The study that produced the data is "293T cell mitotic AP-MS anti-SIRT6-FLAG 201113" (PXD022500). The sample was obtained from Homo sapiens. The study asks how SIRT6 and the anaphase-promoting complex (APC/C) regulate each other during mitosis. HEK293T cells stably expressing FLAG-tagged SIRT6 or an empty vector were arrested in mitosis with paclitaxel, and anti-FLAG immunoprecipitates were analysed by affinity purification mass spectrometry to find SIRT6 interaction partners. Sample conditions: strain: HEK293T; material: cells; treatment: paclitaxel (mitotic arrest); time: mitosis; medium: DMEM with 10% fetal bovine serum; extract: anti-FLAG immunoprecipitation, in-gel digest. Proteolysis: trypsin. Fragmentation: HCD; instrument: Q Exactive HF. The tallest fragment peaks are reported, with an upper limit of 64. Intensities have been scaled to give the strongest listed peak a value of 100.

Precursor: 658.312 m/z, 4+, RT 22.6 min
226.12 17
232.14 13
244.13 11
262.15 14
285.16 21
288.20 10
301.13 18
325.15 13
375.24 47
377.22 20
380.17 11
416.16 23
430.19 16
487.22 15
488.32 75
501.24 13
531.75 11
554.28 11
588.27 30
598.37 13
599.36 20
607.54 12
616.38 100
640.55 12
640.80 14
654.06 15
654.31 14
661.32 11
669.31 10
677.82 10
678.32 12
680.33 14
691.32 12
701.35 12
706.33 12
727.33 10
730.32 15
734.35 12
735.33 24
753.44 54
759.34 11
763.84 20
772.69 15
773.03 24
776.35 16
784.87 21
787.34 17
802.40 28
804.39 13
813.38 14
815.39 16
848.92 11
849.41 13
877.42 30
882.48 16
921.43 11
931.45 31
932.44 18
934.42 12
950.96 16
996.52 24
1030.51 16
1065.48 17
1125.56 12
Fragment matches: y5 at 616.38, y4 at 488.32, y6 at 753.44, y3 at 375.24, y8 at 996.52, y12^2+ at 735.33, internal DYH at 416.16, y13^2+ at 784.87, y5-NH3 at 599.36, y6^2+ at 377.22, internal YH at 301.13, b6 at 787.34, y7 at 882.48, y13-NH3^2+ at 776.35, precursor-NH3^4+ at 654.06, b4 at 487.22, precursor-NH3^4+ isotope at 654.31, y5-H2O at 598.37, y9 at 1125.56, b8^2+ at 531.75, a6 at 759.34, y14^2+ at 848.92, y9-H2O^2+ at 554.28, internal DK at 244.13, y11^2+ at 677.82, y2 at 288.20, y11-NH3^2+ at 669.31
Sequence: (+57.02)-ADKDYHFKVDNDENEHQLSLR
Match probability: 65%
Other candidates: none
Precursor neutral mass: 2629.219 Da